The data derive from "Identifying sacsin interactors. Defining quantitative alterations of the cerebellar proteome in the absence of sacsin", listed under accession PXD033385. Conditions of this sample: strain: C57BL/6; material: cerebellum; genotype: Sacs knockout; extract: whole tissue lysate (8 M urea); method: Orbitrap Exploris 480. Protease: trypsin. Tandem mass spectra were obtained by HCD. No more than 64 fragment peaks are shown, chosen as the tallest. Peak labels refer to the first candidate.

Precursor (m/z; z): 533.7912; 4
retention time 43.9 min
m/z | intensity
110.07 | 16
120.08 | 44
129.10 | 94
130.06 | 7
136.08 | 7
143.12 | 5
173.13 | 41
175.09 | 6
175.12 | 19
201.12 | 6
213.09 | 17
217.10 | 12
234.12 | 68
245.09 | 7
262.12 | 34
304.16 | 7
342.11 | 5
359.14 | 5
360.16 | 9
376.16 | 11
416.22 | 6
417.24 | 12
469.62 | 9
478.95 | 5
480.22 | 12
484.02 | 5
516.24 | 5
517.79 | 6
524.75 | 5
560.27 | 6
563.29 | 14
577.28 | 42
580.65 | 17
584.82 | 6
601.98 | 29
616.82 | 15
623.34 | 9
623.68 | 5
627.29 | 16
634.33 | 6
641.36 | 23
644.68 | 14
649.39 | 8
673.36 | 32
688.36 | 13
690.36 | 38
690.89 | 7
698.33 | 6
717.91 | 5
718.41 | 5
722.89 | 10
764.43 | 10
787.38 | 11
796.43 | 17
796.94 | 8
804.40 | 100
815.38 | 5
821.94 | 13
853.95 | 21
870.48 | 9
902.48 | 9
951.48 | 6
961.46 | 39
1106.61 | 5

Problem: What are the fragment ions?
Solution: 175.12 is y1+ +R; 480.22 is y4+ +SM[+15.9949]A; 627.29 is y5+ +F; 698.33 is y6+ +A; 560.27 is y9++ +RQH; 616.82 is y10++ +I; 673.36 is y11++ +L; 722.89 is y12++ +V; 796.43 is y13++ +F; 853.95 is y14++ +D; 902.48 is y15++ +P; 601.98 is y15+++; 644.68 is y16+++ +K; 201.12 is b2+ +SL; 688.36 is b6+; 649.39 is b11++; 717.91 is b12++ +H; 478.95 is b12+++; 870.48 is b15++ +AFS; 580.65 is b15+++; 376.16 is y3-NH3+; 416.22 is y4-CH4SO+; 563.29 is y5-CH4SO+; 634.33 is y6-CH4SO+; 584.82 is y10-CH4SO++; 641.36 is y11-CH4SO++; 690.89 is y12-CH4SO++; 764.43 is y13-CH4SO++; 821.94 is y14-CH4SO++; 173.13 is a2+; 517.79 is p-CH4SO++++; 360.16 is PDF internal; 110.07 is Imm-H; 120.08 is Imm-F; 718.41 is b12++ 13C

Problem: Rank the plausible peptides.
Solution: SLKPDFVLIRQHAFSM[+15.9949]AR
Reliability: 99%
Apparently also in the isolation window: NFNIC[+57.0215]LER, 2+, precursor 533.26. Ions: 262.12 is b2+; 304.16 is y2+; 417.24 is y3+; 577.28 is y4+; 690.36 is y5+; 804.40 is y6+; 951.48 is y7+